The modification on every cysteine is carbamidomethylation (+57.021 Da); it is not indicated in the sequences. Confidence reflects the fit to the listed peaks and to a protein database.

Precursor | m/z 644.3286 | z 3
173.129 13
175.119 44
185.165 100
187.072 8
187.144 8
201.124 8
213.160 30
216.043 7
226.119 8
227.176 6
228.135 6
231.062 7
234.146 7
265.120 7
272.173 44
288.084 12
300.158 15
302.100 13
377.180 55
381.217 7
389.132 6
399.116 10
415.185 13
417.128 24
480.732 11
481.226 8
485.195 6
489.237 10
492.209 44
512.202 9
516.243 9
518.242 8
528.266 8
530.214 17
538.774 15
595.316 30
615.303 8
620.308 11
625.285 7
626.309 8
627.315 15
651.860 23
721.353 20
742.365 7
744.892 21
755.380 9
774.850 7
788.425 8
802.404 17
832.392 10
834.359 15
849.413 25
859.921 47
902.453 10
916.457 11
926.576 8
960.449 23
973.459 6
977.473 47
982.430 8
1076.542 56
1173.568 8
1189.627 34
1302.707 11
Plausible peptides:
  VLDDGELLVQQTKN(+0.98)SDR (99%)
Modified residues: deamidation on N14
Chemical formula: C80H135N23O32
Theoretical neutral mass: 1929.9643 Da
Precursor error: -0.2 ppm
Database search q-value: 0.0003
Protein's organism: Mus musculus
Order not shown by the fragments: G5-E6, S15-D16
Fragment assignments:
| m/z | ion |
|---|---|
| 175.119 | y1 |
| 185.165 | a2 |
| 187.072 | int(GE) |
| 213.160 | b2 |
| 227.176 | int(LL) |
| 228.135 | int(VQ) |
| 231.062 | int(DD) |
| 288.084 | int(DDG) |
| 300.158 | int(GEL) |
| 302.100 | int(DGE) |
| 377.180 | y3 |
| 415.185 | int(DGEL) |
| 417.128 | int(DDGE) |
| 489.237 | y8(2+) |
| 492.209 | y4 |
| 538.774 | y9(2+) |
| 595.316 | y10(2+) |
| 620.308 | y5 |
| 651.860 | y11(2+) |
| 721.353 | y6 |
| 742.365 | b7 |
| 744.892 | y13(2+) |
| 802.404 | y14(2+) |
| 832.392 | y7-17 |
| 849.413 | y7 |
| 859.921 | y15(2+) |
| 916.457 | y16(2+) |
| 960.449 | y8-17 |
| 977.473 | y8 |
| 1076.542 | y9 |
| 1189.627 | y10 |
| 1302.707 | y11 |

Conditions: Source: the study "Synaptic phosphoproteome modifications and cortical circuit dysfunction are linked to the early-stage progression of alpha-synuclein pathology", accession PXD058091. Origin (species): Mus musculus. Sample details: strain: C57; material: sensorimotor cortex homogenate; treatment: alpha-synuclein preformed fibrils; time: 3 months post-injection; extract: phosphopeptide enrichment (PolyMAC). The digest was prepared with trypsin. MS2 spectra: HCD, acquired on Orbitrap Fusion Lumos.